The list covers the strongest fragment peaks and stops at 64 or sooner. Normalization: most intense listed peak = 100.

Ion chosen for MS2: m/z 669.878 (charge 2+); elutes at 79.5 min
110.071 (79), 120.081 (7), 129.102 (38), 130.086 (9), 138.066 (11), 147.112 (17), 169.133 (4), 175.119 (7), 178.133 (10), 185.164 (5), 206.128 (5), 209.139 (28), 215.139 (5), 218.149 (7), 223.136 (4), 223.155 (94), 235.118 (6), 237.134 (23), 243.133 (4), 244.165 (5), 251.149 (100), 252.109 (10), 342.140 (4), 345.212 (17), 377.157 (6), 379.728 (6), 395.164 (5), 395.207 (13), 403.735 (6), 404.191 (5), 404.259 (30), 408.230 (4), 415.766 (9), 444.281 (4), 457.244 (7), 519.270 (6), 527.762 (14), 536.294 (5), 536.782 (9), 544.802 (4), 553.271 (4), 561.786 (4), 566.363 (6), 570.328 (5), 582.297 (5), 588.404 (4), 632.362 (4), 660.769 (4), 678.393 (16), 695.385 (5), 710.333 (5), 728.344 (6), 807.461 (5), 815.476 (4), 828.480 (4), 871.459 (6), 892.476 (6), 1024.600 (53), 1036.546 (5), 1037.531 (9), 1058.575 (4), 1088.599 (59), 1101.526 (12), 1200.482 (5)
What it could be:
1. HLPVLM(+15.99)ITAEAK: confident
PTMs: oxidation on M6 | Elemental formula: C60H103N15O17S | Cleavages seen: 6 of 11 | Taxon: Vibrio cholerae
Fragment ions:
* 110.071 = immonium H
* 129.102 = y1-H2O
* 130.086 = y1-NH3
* 147.112 = y1
* 215.139 = int(IT)
* 218.149 = y2
* 223.155 = a2
* 251.149 = b2
* 457.244 = int(PVLM(+15.99))
* 519.270 = y5
* 536.294 = y10-NH3(2+)
* 544.802 = y10(2+)
* 570.328 = int(PVLM(+15.99)I)
* 632.362 = y6
* 828.480 = y8-CH4SO
* 892.476 = y8
* 1024.600 = y10-CH4SO
* 1088.599 = y10

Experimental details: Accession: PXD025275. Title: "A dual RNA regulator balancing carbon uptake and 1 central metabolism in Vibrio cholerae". Sample organism: Vibrio cholerae O1 biovar El Tor str. N16961. Conditions of this sample: material: cell lysate immunoprecipitate; genotype: wild type with SPA-tagged vcdP over-expression plasmid; treatment: anti-FLAG pull-down; medium: LB; time: mid-log phase. Digest: trypsin. Acquired on Q Exactive Plus with HCD.